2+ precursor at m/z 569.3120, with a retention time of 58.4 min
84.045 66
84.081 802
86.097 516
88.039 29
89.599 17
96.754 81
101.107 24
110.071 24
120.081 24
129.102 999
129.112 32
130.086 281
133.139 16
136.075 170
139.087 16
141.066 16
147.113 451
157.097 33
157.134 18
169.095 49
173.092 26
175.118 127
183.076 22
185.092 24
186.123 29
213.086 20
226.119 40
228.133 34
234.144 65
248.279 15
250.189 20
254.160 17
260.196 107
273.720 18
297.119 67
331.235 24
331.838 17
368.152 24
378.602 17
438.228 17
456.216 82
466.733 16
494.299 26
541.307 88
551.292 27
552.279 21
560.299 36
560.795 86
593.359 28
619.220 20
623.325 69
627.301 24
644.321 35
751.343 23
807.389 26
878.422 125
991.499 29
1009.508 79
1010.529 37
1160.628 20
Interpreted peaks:
ion	m/z
y1 +K	147.113
y2 +I	260.196
y3 +A	331.235
y4 +Y	494.299
y5 +V	593.359
y9	1009.508
b2 +KG	186.123
b6	644.321
b7 +Y	807.389
b8 +A	878.422
b9 +I	991.499
y1-H2O	129.102
y1-NH3	130.086
b2-NH3	169.095
b6-NH3	627.301
a1	101.107
precursor-H2O^2	560.299
precursor-NH3^2	560.795
Imm-E-H2O	84.045
Imm-K-NH3	84.081
Imm-L/I	86.097
Imm-Y	136.075
Peptide call: KGTEEVYAIK 0.99
Monoisotopic mass: 1136.6077 Da | Precursor mass error: +1.5 ppm | Bond coverage: 7 of 9 | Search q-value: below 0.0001 | From protein: Protein kinase C (TRIADDRAFT_20496, B3RQ26) | Position in protein: 348-357 | Observed mass: 1136.609 Da | Residues whose order the peaks leave open: T3-E5

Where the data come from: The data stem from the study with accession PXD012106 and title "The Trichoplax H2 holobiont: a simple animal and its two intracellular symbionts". Taxon: Trichoplax sp. H2. Conditions of this sample: material: whole animals. Digestion protease: trypsin. Spectra were recorded on Q Exactive using HCD fragmentation.